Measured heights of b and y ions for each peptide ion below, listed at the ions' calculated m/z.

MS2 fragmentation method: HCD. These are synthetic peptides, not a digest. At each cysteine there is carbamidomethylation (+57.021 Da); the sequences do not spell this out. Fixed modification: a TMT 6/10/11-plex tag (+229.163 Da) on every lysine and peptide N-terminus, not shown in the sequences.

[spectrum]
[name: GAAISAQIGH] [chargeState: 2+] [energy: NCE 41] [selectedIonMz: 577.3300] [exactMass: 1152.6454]
Product m/z|Intensity|annotation
156.077|100|y1
213.098|70|y2
287.192|5|b1
326.182|9|y3
358.229|17|b2
429.266|55|b3
542.350|40|b4
629.382|46|b5
700.419|31|b6
828.478|33|b7
941.562|2|b8
998.583|2|b9

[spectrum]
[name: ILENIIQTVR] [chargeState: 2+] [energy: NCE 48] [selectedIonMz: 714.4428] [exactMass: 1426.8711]
Product m/z|Intensity|annotation
175.119|55|y1
274.187|12|y2
343.254|50|b1
375.235|8|y3
456.338|27|b2
503.294|6|y4
585.381|42|b3
616.378|7|y5
699.424|100|b4
729.462|4|y6
812.508|31|b5
843.505|11|y7
925.592|6|b6
972.547|5|y8
1053.651|2|b7
1085.631|11|y9

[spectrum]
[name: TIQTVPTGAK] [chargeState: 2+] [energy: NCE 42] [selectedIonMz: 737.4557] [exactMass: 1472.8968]
Product m/z|Intensity|annotation
331.218|86|b1
376.276|34|y1
444.302|40|b2
447.313|10|y2
504.334|30|y3
572.361|54|b3
605.382|13|y4
673.408|53|b4
702.435|100|y5
772.477|17|b5
801.503|8|y6
902.551|6|y7